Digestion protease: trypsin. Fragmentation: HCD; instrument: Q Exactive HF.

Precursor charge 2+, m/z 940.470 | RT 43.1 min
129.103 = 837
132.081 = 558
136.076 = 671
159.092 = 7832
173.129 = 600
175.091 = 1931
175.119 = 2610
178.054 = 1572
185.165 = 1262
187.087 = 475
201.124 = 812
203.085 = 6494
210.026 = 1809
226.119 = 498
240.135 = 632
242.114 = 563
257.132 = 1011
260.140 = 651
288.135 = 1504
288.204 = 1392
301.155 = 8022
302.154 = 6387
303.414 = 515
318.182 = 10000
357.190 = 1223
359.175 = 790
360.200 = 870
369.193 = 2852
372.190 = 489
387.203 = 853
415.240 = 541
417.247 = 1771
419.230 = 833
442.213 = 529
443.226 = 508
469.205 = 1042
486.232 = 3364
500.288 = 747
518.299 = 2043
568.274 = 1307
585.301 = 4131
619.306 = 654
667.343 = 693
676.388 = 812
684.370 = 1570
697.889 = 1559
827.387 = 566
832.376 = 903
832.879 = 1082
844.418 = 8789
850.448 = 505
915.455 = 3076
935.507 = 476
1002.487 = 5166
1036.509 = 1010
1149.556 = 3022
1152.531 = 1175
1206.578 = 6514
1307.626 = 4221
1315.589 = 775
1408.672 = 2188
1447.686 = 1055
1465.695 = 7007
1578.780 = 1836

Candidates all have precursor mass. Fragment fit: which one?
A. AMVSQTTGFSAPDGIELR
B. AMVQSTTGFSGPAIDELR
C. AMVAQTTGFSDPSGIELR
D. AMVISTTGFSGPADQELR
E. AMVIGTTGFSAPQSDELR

E fits best. Matched fragment ions of the b and y series: 6 for A, 6 for B, 6 for C, 9 for D and 17 for E.

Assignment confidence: high
Peaks accounted for: 175.091 = a2; 175.119 = y1; 203.085 = b2; 226.119 = internal PQ; 288.204 = y2; 302.154 = b3; 415.240 = b4; 417.247 = y3; 619.306 = y5; 827.387 = y7-NH3; 844.418 = y7; 915.455 = y8; 1002.487 = y9; 1036.509 = b11; 1149.556 = y10; 1206.578 = y11; 1307.626 = y12; 1408.672 = y13; 1447.686 = y14-H2O; 1465.695 = y14; 1578.780 = y15